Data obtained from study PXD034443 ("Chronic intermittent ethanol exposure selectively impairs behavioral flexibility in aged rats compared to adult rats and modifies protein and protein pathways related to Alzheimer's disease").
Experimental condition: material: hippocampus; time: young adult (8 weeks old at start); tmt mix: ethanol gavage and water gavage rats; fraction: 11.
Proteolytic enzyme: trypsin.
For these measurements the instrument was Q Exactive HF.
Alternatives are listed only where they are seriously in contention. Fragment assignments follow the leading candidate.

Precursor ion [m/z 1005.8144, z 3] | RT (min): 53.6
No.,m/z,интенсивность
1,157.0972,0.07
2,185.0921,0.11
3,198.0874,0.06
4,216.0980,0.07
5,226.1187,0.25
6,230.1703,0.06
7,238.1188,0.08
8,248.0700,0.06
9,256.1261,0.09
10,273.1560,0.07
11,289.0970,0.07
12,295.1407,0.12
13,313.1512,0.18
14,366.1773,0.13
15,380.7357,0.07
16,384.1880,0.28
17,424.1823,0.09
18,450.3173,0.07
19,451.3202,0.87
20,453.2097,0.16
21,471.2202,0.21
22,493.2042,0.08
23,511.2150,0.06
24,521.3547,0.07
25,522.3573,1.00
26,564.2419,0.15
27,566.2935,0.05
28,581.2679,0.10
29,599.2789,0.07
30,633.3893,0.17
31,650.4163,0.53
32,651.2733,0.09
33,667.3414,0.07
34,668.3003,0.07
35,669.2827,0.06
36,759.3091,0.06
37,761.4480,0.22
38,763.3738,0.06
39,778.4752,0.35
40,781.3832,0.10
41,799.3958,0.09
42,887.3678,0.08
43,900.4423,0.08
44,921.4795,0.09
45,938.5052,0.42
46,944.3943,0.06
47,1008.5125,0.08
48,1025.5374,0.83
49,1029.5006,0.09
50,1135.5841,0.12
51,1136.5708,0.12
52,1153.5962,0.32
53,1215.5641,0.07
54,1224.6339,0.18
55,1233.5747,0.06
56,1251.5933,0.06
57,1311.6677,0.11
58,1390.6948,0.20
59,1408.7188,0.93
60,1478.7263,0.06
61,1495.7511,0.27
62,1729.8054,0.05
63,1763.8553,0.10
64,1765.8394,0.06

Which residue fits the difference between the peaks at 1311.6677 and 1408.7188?
The spacing of 97.0511 matches proline (P), whose residue mass is 97.0528.

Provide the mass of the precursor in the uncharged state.
3014.421 Da, the result of (m/z minus 1.00728) times 3.

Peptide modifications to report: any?
Yes, as follows: carbamidomethylation on C22 and a TMTpro tag on K26.

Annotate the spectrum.
SP-CO internal 157.10, SP internal 185.09, b2-H2O 198.09, b2 216.10, PQ internal 226.12, SC[Carbamidomethyl] internal 248.07, C[Carbamidomethyl]Q internal 289.10, b3-H2O 295.14, b3 313.15, PQSA internal 384.19, b4-NH3 424.18, y1 451.32, PQSAS internal 471.22, b5-NH3 511.22, y2 522.36, b6-H2O 581.27, b6 599.28, y3-NH3 633.39, y3 650.42, b7-H2O 668.30, b7-NH3 669.28, y4-NH3 761.45, y4 778.48, b8-H2O 781.38, b8 799.40, b9 900.44, y5-NH3 921.48, y5 938.51, y6-NH3 1008.51, y6 1025.54, b10-H2O 1029.50, y7-H2O 1135.58, y7-NH3 1136.57, y7 1153.60, b12-H2O 1215.56, y8 1224.63, b12 1233.57, y9 1311.67, y10 1408.72, y11-NH3 1478.73, y11 1495.75, y14-NH3 1765.84

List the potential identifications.
QSPQSASLTFGEGTESPSAQSC[Carbamidomethyl]QQAK[TMTpro], 99%

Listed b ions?
b2, b3, b6, b8, b9 and b12.

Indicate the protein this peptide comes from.
FERM, ARHGEF and pleckstrin domain-containing protein 1 (Farp1, F1LYQ8), residues 388 to 413.